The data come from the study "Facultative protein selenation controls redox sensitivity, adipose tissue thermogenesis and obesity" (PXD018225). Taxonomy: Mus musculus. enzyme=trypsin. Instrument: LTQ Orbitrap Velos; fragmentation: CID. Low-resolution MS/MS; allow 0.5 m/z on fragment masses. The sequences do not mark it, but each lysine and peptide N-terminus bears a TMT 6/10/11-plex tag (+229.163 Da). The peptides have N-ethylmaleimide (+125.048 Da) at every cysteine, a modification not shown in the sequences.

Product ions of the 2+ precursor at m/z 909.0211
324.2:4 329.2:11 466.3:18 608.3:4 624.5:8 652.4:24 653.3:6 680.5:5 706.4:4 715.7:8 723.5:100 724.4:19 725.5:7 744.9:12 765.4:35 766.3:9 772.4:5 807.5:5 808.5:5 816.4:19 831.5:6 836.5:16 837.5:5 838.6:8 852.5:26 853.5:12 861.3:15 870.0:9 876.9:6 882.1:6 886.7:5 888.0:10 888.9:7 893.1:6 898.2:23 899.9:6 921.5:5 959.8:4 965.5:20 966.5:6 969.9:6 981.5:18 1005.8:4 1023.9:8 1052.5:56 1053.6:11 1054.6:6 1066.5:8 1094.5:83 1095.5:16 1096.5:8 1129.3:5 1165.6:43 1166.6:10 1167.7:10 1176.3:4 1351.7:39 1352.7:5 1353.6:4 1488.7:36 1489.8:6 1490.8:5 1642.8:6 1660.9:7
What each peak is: 329.2 [b1] | 466.3 [b2] | 608.3 [y6-H2O] | 624.5 [a3] | 652.4 [b3] | 653.3 [b3 13C] | 680.5 [b10²⁺] | 706.4 [y7-NH3] | 723.5 [y7] | 724.4 [y7 13C] | 744.9 [y13²⁺] | 765.4 [b4] | 766.3 [b4 13C] | 772.4 [b12²⁺] | 808.5 [a5] | 836.5 [b5] | 837.5 [b5 13C] | 852.5 [y8] | 853.5 [y8 13C] | 899.9 [precursor-H2O²⁺] | 965.5 [b6] | 966.5 [b6 13C] | 981.5 [y9] | 1052.5 [y10] | 1053.6 [y10 13C] | 1066.5 [a7] | 1094.5 [b7] | 1095.5 [b7 13C] | 1165.6 [y11] | 1166.6 [y11 13C] | 1351.7 [y12] | 1352.7 [y12 13C] | 1488.7 [y13] | 1489.8 [y13 13C] | 1642.8 [b13]
Peptide call: VHWIAEEPPAALVR (0.99)
Theoretical neutral mass: 1816.0198 Da
Precursor mass error: +4.3 ppm
Protein match: Mitochondrial tRNA-specific 2-thiouridylase 1 (Trmu, Q9DAT5)
Position in protein: 310-323
Taxon: Mus musculus
Order not fixed by the main ion series: P8-A10, A11-L12